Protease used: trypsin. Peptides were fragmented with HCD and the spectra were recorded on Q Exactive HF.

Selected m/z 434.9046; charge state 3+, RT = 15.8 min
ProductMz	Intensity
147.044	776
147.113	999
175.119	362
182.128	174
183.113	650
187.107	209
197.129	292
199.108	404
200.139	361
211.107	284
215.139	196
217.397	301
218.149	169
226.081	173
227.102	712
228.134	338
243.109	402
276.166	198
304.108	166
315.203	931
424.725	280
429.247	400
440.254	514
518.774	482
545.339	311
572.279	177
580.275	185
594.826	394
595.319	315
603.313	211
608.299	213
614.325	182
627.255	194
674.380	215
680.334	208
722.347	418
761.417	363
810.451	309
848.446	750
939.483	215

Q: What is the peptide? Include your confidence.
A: LNQVSSEIREK, very high, 99%

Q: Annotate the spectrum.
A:
y1	147.113
y7	848.446
y6	761.417
a2	200.139
b2	228.134
y10 2+	595.319
y4	545.339
b2-NH3	211.107
y7 2+	424.725
y5	674.380

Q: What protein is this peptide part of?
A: Very-long-chain 3-oxoacyl-CoA reductase (HSD17B12, F6RBM0), residues 145 to 155.

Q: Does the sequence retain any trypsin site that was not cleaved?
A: The peptide has 1, after R9.

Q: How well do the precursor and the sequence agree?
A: From the calculated m/z, 434.9053, an error of -1.5 ppm follows.

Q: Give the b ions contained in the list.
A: b2.